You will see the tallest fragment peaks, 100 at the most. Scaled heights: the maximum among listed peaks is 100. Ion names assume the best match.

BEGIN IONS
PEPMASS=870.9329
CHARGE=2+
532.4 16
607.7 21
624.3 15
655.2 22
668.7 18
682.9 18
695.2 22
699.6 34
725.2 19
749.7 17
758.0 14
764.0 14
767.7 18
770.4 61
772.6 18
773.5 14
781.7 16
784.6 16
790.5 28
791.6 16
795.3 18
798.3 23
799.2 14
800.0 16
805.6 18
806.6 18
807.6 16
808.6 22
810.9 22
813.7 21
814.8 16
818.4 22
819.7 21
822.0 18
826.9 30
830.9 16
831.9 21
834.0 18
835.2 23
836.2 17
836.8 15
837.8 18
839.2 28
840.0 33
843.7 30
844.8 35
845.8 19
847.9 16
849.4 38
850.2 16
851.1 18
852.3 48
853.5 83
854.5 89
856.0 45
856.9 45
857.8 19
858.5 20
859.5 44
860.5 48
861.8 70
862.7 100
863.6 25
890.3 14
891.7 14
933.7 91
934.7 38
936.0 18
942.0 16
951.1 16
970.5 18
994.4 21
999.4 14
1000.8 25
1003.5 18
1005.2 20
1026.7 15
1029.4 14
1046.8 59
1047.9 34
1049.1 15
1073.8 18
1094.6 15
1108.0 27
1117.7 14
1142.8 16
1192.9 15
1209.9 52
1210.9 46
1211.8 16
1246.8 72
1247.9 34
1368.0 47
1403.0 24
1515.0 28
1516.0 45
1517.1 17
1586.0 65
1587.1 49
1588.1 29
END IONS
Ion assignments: 668.7 = y6; 805.6 = y7 +H; 933.7 = y9 +AG; 1046.8 = y10 +I; 1209.9 = y11 +Y; 655.2 = y12^2 +V; 770.4 = y14^2 +TE; 532.4 = b5; 808.6 = b7 +YI; 1073.8 = b10 +AGH; 1515.0 = b14; 1586.0 = b15 +A; 790.5 = b7-H2O; 861.8 = parent-H2O^2; 791.6 = b7-H2O isotope; 934.7 = y9 isotope; 1047.9 = y10 isotope; 1210.9 = y11 isotope; 1587.1 = b15 isotope
Peptide: SDTEVYIAGHNTLLAH, very strong, 99%
Mass error: +1.9 ppm | Matched intensity: 27% | Cleavages seen: 9 of 15 | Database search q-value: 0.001 | Source protein: beta-glucosidase (SELMODRAFT_151109, D8RYS2) | Position in protein: 215-230 | Observed mass: 1739.851 Da | Residues the ladder does not order: S1-D2, T3-E4, A8-G9, N11-L14

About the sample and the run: organism=Selaginella moellendorffii. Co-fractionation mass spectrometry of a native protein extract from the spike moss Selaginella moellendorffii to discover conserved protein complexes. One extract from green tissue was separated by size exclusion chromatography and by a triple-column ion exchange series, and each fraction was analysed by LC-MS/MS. Conditions of this sample: run type: fraction series; material: green tissue; extract: native protein extract, size exclusion chromatography; fraction: SEC fraction 26. For digestion, trypsin was used. Acquisition was done on Orbitrap Fusion Lumos. Fragment masses are of low resolution, good to about 0.5 m/z.